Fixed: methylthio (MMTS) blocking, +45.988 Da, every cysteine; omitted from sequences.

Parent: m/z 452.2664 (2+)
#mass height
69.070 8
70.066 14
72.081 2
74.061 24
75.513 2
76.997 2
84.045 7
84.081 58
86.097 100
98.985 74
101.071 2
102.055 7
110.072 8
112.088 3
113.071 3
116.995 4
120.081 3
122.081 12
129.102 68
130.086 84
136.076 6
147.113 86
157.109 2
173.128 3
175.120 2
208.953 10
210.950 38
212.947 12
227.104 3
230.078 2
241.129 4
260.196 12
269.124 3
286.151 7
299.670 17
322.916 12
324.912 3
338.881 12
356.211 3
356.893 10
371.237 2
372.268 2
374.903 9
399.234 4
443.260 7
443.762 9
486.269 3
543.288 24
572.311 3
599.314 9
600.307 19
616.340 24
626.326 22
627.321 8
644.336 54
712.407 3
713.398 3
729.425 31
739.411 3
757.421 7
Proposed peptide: RELSGTIK
Reliability: very high
Formula: C38H70N12O13 | Error: -0.3 ppm | Explained intensity: 66% | Bonds covered: 6 of 7 | Protein match: Large ribosomal subunit protein uL11 (RPL12, P30050) | Position in protein: 123-130 | Taxon: Homo sapiens
What each peak is:
ion	m/z
immonium T	74.061
immonium E-18	84.045
immonium K-17	84.081
immonium L/I	86.097
immonium E	102.055
immonium R-17	112.088
y1-18	129.102
y1-17	130.086
y1	147.113
y2	260.196
b2-17	269.124
b2	286.151
a3	371.237
b3	399.234
precursor-18^2	443.260
b4	486.269
b5	543.288
a6	616.340
b6-18	626.326
b6	644.336
a7	729.425
b7-18	739.411
b7	757.421

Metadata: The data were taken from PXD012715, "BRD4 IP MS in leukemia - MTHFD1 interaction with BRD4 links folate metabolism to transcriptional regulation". The sample under study is from Homo sapiens. Sample conditions: material: nuclear extract of leukemia cells; treatment: anti-BRD4 pull-down; extract: BRD4 immunopurification, on-bead digest. Cleavage enzyme: trypsin. Instrument: Q Exactive; fragmentation: HCD.